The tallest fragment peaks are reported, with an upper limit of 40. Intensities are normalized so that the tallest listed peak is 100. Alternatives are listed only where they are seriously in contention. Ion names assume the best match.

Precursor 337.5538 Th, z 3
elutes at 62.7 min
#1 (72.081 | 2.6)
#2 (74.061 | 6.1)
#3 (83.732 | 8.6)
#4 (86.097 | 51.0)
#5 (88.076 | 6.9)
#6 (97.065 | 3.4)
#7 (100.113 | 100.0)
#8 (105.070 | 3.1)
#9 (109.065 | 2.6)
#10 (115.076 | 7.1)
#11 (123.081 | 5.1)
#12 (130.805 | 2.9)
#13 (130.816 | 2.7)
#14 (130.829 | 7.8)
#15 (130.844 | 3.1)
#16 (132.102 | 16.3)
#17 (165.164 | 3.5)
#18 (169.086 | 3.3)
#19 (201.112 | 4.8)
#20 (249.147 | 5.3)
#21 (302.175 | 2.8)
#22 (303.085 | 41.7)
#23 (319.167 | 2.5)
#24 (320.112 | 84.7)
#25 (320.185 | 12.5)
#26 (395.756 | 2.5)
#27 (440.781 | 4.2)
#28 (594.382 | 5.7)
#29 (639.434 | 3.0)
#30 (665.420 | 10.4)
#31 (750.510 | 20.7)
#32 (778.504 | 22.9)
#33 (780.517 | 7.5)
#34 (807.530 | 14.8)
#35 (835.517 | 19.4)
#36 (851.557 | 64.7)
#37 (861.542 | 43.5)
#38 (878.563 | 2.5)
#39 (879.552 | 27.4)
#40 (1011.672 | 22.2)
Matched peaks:
132.102  y1
594.382  b5
665.420  b6
778.504  b7
879.552  b8
861.542  b8-18
750.510  a7
851.557  a8
74.061  imm(T)
86.097  imm(L/I)
Plausible peptides:
  APRLRALTL, probability 99%
Mods: none | Elemental formula: C45H83N15O11 | Calculated monoisotopic mass: 1009.6396 Da | Precursor error: -0.1 ppm | Share of listed intensity explained: 41% | Cleavages seen: 4 of 8 | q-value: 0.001 | Protein: Protein PAXX (PAXX, Q9BUH6) | Measured neutral mass: 1009.640 Da | Residues whose order the peaks leave open: A1-R5

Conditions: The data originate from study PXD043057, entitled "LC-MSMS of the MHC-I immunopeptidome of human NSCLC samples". The biological material was derived from Homo sapiens. Sample conditions: material: lung tumor tissue; clinical group: non-small cell lung carcinoma; extract: MHC class I immunoprecipitation (W6/32), eluted peptides. No protease step here; the peptides were measured undigested. Acquired on orbitrap.